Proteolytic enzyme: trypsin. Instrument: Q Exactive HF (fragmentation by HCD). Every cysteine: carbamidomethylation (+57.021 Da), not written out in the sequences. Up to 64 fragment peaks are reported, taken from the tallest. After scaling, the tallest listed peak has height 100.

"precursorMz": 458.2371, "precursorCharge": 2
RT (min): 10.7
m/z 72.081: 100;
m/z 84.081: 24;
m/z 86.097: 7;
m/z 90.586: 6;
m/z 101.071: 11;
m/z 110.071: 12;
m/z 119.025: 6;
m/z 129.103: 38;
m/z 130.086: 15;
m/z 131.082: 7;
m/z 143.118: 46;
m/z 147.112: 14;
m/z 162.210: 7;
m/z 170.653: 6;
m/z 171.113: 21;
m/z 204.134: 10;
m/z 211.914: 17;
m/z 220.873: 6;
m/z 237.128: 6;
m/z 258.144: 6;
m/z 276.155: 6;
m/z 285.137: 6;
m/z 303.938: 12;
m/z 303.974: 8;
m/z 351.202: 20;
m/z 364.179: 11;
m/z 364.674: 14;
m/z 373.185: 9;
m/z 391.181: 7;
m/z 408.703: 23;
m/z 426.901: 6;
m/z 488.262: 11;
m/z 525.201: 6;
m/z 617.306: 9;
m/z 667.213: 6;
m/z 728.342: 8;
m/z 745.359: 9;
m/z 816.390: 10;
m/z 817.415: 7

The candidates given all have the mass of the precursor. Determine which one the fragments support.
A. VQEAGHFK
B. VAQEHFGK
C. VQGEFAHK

B, that is, VAQEHFGK.

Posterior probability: 99%
Matched peaks:
m/z 147.112: y1
m/z 204.134: y2
m/z 351.202: y3
m/z 488.262: y4
m/z 617.306: y5
m/z 745.359: y6
m/z 373.185: y6^2+
m/z 408.703: y7^2+
m/z 171.113: b2
m/z 129.103: y1-18
m/z 130.086: y1-17
m/z 728.342: y6-17
m/z 364.179: y6-18^2+
m/z 364.674: y6-17^2+
m/z 143.118: a2
m/z 285.137: HF internal
m/z 72.081: imm V
m/z 84.081: imm K-17
m/z 101.071: imm Q
m/z 110.071: imm H